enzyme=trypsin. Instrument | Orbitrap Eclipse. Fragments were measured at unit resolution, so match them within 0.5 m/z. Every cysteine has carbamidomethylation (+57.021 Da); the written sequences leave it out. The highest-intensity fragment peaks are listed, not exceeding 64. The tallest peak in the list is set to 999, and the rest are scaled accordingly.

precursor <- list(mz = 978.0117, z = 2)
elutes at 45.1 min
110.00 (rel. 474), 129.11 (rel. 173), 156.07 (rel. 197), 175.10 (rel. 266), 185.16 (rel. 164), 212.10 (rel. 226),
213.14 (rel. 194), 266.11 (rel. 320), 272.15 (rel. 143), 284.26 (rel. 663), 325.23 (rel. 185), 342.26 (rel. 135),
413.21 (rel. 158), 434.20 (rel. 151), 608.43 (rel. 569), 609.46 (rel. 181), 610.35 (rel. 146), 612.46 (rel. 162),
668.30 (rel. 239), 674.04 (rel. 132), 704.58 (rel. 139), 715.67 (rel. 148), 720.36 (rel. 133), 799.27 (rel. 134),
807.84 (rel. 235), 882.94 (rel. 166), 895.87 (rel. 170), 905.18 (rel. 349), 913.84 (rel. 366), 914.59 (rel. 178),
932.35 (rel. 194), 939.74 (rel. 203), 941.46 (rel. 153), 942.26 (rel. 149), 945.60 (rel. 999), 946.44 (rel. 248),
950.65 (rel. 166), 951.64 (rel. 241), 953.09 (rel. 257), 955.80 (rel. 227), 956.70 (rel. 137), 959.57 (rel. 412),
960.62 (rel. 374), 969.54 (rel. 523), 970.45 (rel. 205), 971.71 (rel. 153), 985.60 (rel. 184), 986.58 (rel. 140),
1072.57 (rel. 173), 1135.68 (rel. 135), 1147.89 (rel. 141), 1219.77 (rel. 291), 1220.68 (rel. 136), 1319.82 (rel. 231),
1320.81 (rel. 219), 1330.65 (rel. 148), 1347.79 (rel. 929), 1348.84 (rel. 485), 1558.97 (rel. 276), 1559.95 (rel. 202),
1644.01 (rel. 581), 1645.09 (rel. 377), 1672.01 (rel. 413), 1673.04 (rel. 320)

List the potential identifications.
LVEAIRECTFQPNIHK
Est. probability: 99%
Could also be: none close

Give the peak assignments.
{"b11": 1347.79, "y2": 284.26, "y5": 608.43, "b11 M+1": 1348.84, "immonium H": 110.00, "b14": 1672.01, "b15 2+": 905.18, "b14 M+1": 1673.04, "b10": 1219.77, "b13": 1558.97, "y13 2+": 807.84, "a11": 1319.82, "b13 M+1": 1559.95, "y5 M+1": 609.46, "b9": 1072.57, "a2": 185.16, "b4": 413.21, "b8": 971.71, "y11 2+": 715.67, "b10 M+1": 1220.68, "b3": 342.26}